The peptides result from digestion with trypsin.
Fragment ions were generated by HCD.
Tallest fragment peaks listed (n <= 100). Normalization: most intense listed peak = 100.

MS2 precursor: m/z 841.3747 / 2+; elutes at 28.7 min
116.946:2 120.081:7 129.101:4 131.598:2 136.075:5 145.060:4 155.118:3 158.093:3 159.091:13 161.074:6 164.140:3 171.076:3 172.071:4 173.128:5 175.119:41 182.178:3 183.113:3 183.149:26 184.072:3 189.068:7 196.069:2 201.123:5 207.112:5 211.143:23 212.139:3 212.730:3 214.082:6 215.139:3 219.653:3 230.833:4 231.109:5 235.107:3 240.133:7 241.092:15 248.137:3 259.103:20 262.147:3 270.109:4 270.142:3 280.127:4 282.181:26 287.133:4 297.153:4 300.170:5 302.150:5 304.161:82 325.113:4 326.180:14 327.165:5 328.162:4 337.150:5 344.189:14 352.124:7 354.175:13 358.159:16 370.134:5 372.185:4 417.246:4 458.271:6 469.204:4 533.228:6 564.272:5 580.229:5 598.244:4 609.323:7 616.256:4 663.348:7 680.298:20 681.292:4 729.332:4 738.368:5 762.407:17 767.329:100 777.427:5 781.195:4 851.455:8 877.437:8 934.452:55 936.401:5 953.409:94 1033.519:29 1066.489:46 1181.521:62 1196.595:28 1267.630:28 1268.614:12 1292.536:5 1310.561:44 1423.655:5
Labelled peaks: 175.12 -> y1; 304.16 -> y2; 533.23 -> y4; 680.30 -> y5; 767.33 -> y6; 953.41 -> y7; 1066.49 -> y8; 1181.52 -> y9; 1310.56 -> y10; 1423.66 -> y11; 172.07 -> b3; 259.10 -> b4; 372.19 -> b5; 616.26 -> b7; 729.33 -> b8; 158.09 -> y1-NH3; 287.13 -> y2-NH3; 241.09 -> b4-H2O; 354.18 -> b5-H2O; 598.24 -> b7-H2O; 231.11 -> a4; 344.19 -> a5; 145.06 -> internal GS; 173.13 -> internal SL-CO; 183.11 -> internal SL-H2O; 201.12 -> internal SL; 207.11 -> internal SF-CO; 235.11 -> internal SF; 300.17 -> internal LW; 358.16 -> internal LED; 120.08 -> Imm-F; 159.09 -> Imm-W
Rank 1: GGGSLEDLWSFNDER (firm)
Mods: none
Elemental formula: C72H104N20O27
Explained intensity: 59%
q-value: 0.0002
Likely co-fragmented peptide: GFPLAYVGDVVGTGSSR, charge 2, m/z 841.43; its peaks: 302.15 -> b3; 564.27 -> y6; 762.41 -> y8; 877.44 -> y9; 934.45 -> y10; 1033.52 -> y11; 1196.60 -> y12; 1267.63 -> y13